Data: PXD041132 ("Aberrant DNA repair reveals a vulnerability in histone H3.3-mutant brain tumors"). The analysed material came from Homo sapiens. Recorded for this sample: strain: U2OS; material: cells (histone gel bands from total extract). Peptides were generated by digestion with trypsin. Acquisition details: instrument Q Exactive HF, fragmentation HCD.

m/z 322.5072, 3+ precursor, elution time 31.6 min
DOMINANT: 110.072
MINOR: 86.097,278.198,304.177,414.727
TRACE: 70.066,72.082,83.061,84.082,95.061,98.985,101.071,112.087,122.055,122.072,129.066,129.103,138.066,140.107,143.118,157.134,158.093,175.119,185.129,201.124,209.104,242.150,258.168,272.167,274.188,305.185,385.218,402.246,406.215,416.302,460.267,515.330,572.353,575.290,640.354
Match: HPRDWVR
Confidence: high, 98%
Could also be: none found
Modified residues: none
Monoisotopic mass: 964.4991 Da
Mass error: +0.7 ppm
Explained intensity: 56%
Cleavages seen: 5 of 6
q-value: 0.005
Source protein: Oxygen-dependent coproporphyrinogen-III oxidase, mitochondrial (CPOX, P36551)
Residues: 448-454
Measured neutral mass: 964.500 Da
Order not shown by the fragments: P2-R3
Fragment annotation:
y1	175.119
y2	274.188
y3	460.267
y4	575.290
y6^2+	414.727
y1-NH3	158.093
y6-NH3^2+	406.215
P immonium	70.066
V immonium	72.082
H immonium	110.072
R-NH3 immonium	112.087